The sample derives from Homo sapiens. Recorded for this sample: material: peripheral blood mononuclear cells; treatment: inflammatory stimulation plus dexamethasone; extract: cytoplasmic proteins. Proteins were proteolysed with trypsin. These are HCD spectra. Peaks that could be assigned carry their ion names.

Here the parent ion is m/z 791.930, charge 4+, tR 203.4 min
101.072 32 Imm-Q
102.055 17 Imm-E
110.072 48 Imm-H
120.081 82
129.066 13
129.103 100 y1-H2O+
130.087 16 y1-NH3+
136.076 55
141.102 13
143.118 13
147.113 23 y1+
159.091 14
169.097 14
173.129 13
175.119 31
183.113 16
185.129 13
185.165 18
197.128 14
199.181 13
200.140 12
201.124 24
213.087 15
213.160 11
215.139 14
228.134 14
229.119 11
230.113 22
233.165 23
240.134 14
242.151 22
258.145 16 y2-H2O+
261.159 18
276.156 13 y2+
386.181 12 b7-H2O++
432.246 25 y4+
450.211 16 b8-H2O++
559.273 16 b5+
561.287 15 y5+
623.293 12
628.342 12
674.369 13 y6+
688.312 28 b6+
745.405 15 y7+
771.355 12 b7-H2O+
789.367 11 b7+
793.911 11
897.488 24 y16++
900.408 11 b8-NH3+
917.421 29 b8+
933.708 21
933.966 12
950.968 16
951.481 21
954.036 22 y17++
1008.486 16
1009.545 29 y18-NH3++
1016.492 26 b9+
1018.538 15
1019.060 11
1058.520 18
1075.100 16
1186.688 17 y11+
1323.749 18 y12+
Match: SDKDLETQVIQLNEQVHSLKLALEGVEK via the M+1 peak (confidence 85%); SDKDLETQVIQ(+0.98)LNEQVHSLKLALEGVEK (confidence 5%)
Either deamidation, or the instrument picked a heavier isotope.
Formula: C137H231N37O48 | Explained intensity: 46% | From protein: Microtubule-associated protein RP/EB family member 2 (MAPRE2, Q15555) | Species: Homo sapiens | Stretches of unproven order: S1-L5, I10-Q11, N13-V16, S18-L21, G25-V26